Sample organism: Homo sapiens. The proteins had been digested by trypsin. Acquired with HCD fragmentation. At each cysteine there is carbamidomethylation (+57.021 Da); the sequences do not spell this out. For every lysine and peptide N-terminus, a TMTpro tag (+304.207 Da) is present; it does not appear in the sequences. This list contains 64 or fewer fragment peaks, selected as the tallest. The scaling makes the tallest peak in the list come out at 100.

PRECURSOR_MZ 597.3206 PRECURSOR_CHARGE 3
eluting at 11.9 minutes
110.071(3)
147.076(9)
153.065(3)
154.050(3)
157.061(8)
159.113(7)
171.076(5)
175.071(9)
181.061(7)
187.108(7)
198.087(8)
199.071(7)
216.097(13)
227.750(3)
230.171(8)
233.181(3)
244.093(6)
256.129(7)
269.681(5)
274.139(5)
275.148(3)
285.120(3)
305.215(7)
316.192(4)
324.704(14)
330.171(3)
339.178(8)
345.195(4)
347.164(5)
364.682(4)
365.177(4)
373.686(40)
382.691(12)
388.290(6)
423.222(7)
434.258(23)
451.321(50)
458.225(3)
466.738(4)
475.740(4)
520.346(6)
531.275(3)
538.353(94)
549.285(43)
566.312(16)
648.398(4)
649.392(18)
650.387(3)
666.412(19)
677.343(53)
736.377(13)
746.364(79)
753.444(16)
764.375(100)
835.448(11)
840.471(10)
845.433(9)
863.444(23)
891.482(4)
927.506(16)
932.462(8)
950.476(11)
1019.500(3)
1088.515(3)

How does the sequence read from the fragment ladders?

The precursor's neutral mass is 1788.940 Da, given m/z 597.3206 and charge 3+.

y ladder (C-terminus first), start = water + proton (19.018):
y1 451.321: +432.303 = K(+304.21)
y2 538.353: +87.032 = S
y3 666.412: +128.059 = Q
y4 753.444: +87.032 = S
y5 840.471: +87.027 = S
y6 927.506: +87.035 = S
Gap from the last y ion to MH+: 862.44 = a gap (residues unknown)

b ladder, starting at 1.007 for a proton, read from the N-terminus:
b1 434.258: +433.251 = E with the terminal +304.21
b2 549.285: +115.027 = D
b3 677.343: +128.058 = Q
b4 764.375: +87.032 = S
b5 863.444: +99.069 = V
b6 950.476: +87.032 = S

The spectrum is assigned to EDQSVSSSQSK, calculated mass 1788.935 Da.

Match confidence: 0.99
Ions assigned: 147.076 = int SS-CO, 157.061 = int SS-H2O, 159.113 = int SV-CO, 175.071 = int SS, 187.108 = int SV, 198.087 = int QS-H2O, 216.097 = int QS, 244.093 = int DQ, 256.129 = int SVS-H2O, 269.681 = y2++, 274.139 = int SVS, 305.215 = cleaved tag, 324.704 = y3-H2O++, 434.258 = b1+, 451.321 = y1+, 520.346 = y2-H2O+, 531.275 = b2-H2O+, 538.353 = y2+, 549.285 = b2+, 648.398 = y3-H2O+, 666.412 = y3+, 677.343 = b3+, 736.377 = a4+, 746.364 = b4-H2O+, 753.444 = y4+, 764.375 = b4+, 835.448 = a5+, 840.471 = y5+, 845.433 = b5-H2O+, 863.444 = b5+, 927.506 = y6+, 932.462 = b6-H2O+, 950.476 = b6+, 1019.500 = b7-H2O+